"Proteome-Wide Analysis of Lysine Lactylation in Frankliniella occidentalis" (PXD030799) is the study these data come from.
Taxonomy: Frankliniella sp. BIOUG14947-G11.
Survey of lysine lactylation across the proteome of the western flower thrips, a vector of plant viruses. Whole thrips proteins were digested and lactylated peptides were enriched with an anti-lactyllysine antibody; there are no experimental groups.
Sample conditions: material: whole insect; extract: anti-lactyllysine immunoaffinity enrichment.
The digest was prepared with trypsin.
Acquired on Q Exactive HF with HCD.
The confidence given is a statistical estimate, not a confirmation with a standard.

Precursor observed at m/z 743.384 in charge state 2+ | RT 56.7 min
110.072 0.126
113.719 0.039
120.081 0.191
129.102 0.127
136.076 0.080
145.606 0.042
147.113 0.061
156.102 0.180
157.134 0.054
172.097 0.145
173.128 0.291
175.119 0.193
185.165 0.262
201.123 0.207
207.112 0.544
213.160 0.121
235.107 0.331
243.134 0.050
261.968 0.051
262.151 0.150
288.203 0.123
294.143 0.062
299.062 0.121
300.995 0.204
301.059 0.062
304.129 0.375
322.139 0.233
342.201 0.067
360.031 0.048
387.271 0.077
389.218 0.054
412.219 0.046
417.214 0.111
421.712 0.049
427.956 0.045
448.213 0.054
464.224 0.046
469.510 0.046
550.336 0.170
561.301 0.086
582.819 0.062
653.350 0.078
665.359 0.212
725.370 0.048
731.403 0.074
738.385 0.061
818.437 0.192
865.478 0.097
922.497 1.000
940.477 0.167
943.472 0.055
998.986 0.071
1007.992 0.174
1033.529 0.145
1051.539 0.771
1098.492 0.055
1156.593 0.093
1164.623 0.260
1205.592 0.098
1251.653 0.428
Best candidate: SFSLEGK(lac)DYVLR (0.90)
PTMs: lactylation on K7; Chemical formula: C67H104N16O22; Bonds covered: 10 of 11; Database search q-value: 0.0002; Precursor neutral mass: 1484.753 Da
Annotated peaks: y1 +R at 175.119, y2 +L at 288.203, y3 +V at 387.271, y4 +Y at 550.336, y5 +D at 665.359, y6 +K(lac) at 865.478, y7 +G at 922.497, y8 +E at 1051.539, y9 +L at 1164.623, y9^2 at 582.819, y10 +S at 1251.653, b2 +SF at 235.107, b3 +S at 322.139, y8-H2O at 1033.529, b3-H2O at 304.129, b4-H2O at 417.214, a2 at 207.112, a3 at 294.143, internal SL-CO at 173.128, internal VL-CO at 185.165, internal SL at 201.123, internal VL at 213.160, internal LE at 243.134, immonium F at 120.081, immonium Y at 136.076